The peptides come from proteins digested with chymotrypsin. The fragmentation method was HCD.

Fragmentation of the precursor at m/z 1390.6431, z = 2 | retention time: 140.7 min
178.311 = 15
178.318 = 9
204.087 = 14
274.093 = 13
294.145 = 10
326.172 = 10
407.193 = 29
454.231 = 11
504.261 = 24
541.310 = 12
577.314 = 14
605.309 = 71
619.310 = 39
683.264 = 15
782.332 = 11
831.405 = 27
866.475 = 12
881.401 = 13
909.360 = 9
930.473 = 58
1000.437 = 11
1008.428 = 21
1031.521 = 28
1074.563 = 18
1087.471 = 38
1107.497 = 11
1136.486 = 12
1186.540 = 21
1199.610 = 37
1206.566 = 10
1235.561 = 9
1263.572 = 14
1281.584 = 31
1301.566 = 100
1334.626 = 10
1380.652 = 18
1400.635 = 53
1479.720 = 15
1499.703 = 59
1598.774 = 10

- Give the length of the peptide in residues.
  It contains 24 residues.

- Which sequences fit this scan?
  M[+15.9949]ISRTPEVTC[+47.9847]VVVDVSHEDPEVQF - 0.90

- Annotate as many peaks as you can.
  294.145 -> y2 | 326.172 -> int PEV | 454.231 -> int PEVQ | 504.261 -> b4 | 541.310 -> b5-CH4SO | 577.314 -> a5 | 605.309 -> b5 | 619.310 -> y5 | 831.405 -> b7 | 866.475 -> b8-CH4SO | 930.473 -> b8 | 1000.437 -> y8 | 1031.521 -> b9 | 1087.471 -> y9 | 1186.540 -> y10 | 1235.561 -> b22-NH3^2 | 1263.572 -> b11-H2O | 1281.584 -> b11 | 1301.566 -> y11 | 1380.652 -> b12 | 1400.635 -> y12 | 1479.720 -> b13 | 1499.703 -> y13 | 1598.774 -> y14

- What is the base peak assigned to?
  You are looking at y11 at m/z 1301.566, which corresponds to the last 11 residues (DVSHEDPEVQF), charge 1+.